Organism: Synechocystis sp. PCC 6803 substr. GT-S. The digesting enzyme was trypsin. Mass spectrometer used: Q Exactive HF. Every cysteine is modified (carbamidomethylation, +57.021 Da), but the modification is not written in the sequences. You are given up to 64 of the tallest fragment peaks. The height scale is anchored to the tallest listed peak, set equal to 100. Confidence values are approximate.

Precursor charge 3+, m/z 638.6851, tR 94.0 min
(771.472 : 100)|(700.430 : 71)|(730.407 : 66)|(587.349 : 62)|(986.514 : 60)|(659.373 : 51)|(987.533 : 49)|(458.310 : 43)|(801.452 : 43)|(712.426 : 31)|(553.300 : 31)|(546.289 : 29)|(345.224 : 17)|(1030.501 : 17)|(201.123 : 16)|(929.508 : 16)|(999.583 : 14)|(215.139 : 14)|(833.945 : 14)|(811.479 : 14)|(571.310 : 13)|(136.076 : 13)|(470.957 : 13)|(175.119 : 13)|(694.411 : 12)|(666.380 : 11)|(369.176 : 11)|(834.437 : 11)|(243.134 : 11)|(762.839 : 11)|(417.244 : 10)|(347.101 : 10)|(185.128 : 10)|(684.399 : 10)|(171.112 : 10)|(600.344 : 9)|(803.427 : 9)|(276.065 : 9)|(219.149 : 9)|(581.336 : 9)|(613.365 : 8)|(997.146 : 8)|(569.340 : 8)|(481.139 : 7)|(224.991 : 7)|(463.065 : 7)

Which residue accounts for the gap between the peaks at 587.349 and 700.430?
A residue mass of 113.084, that of leucine or isoleucine (L/I), matches the observed gap of 113.081.

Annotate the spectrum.
771.472	y7
700.430	y6
587.349	y5
458.310	y4
553.300	b6-H2O
345.224	y3
1030.501	b10
201.123	internal-SL
999.583	y9
215.139	a2
571.310	b6
175.119	y1
666.380	b7-H2O
369.176	b4-H2O
243.134	b2
347.101	internal-ACD
185.128	internal-LA
684.399	b7
171.112	internal-LG
276.065	internal-CD
569.340	y5-H2O

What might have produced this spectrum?
- ELGSLAIACDIALELGLR, probability 0.99

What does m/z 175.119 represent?
Ion: y1. m/z: 175.119. Corresponds to the last residue (R), charge 1+.

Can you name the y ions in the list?
y1, y3, y4, y5, y6, y7 and y9.